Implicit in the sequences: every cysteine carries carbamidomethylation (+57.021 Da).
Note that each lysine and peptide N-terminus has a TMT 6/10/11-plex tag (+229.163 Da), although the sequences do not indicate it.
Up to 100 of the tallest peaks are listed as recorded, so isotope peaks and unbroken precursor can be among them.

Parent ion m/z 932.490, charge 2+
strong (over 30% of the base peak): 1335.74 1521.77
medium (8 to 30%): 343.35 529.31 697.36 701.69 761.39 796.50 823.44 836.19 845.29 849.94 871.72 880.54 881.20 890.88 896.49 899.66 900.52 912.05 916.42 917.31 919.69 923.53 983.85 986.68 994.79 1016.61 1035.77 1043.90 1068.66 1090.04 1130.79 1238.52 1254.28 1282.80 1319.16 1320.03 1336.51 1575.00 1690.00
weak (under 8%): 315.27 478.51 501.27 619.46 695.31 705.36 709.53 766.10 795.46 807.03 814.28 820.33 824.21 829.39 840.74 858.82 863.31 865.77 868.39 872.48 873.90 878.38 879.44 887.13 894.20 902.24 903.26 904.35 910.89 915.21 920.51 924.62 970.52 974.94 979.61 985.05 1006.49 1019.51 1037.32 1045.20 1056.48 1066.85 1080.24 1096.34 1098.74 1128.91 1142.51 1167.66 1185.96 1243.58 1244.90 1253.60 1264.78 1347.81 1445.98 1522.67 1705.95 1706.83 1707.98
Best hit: IWPAVQSSALYEDR 99%
Molecular formula: C82[13C]4H131N20[15N]O25; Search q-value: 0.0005; Protein match: Argininosuccinate synthase (Ass1, P09034); Location: 73-86; Organism: Rattus norvegicus; Measured neutral mass: 1862.965 Da; Residues whose order the peaks leave open: P3-A4, Q6-S8
Fragment annotation: 315.27 [a1] | 343.35 [b1] | 529.31 [b2] | 695.31 [y5] | 697.36 [b4] | 761.39 [y13^2] | 796.50 [b5] | 1068.66 [y9] | 1098.74 [b8] | 1167.66 [y10] | 1264.78 [b10-H2O] | 1282.80 [b10] | 1335.74 [y12] | 1445.98 [b11] | 1521.77 [y13] | 1522.67 [y13 isotope] | 1575.00 [b12] | 1690.00 [b13]

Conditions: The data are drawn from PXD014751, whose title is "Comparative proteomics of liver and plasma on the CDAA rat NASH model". Species of origin: Rattus norvegicus. Sample details: strain: Han Wistar (RjHan:WI); time: 12 weeks on diet; diet: CDAA and CSAA animals mixed in one TMT plex. Digestion protease: trypsin. Instrument used: Orbitrap Fusion Lumos. Fragmentation used: CID. The fragment scans are low resolution (about ±0.5 m/z).